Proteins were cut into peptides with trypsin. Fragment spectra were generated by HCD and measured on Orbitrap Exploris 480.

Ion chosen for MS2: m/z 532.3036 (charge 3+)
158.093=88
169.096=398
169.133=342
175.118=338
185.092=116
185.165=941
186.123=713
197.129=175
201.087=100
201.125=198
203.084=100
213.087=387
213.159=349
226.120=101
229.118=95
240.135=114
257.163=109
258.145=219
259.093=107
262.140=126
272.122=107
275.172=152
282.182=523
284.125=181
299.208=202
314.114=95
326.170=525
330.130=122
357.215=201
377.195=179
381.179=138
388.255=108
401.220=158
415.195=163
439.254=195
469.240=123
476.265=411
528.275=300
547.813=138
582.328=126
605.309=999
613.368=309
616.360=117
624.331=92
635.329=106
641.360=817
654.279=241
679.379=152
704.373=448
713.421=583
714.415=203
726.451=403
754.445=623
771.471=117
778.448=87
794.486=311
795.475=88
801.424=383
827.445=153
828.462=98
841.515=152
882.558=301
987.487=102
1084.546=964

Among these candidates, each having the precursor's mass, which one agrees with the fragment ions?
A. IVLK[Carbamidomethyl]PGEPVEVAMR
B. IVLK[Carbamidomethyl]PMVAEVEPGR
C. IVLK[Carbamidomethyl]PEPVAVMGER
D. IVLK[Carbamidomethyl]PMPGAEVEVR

Option A.

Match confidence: fairly high
Peak assignments:
175.118,y1
377.195,y3
476.265,y4
605.309,y5
704.373,y6
801.424,y7
401.220,y7^2
987.487,y9
1084.546,y10
635.329,y11^2
213.159,b2
794.486,b7
158.093,y1-NH3
185.165,a2
284.125,PGE internal
326.170,EPV internal
381.179,PGEP internal
469.240,K[Carbamidomethyl]PGE internal